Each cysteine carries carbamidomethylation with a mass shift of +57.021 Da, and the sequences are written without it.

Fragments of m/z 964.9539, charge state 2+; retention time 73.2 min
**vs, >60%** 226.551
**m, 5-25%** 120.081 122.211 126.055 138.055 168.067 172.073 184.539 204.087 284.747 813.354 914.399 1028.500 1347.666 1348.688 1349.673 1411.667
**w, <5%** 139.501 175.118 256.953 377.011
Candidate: GNAQFPGMVITYAQM[Oxidation]ER (good)
Formula: C83H129N23O26S2
Monoisotopic mass: 1927.8921 Da
Intensity explained: 28%
Backbone bonds with an ion: 5 of 16
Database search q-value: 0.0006
Identified fragments: 120.081 -> immonium F; 172.073 -> b2+; 175.118 -> y1+; 813.354 -> y6+; 914.399 -> y7+; 1347.666 -> y12-CH4SO+; 1411.667 -> y12+

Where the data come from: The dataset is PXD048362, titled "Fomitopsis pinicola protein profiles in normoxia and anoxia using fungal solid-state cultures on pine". The analysed material came from Fomitopsis pinicola. Proteins were proteolysed with trypsin. The experiment used Orbitrap Exploris 480 as its mass spectrometer.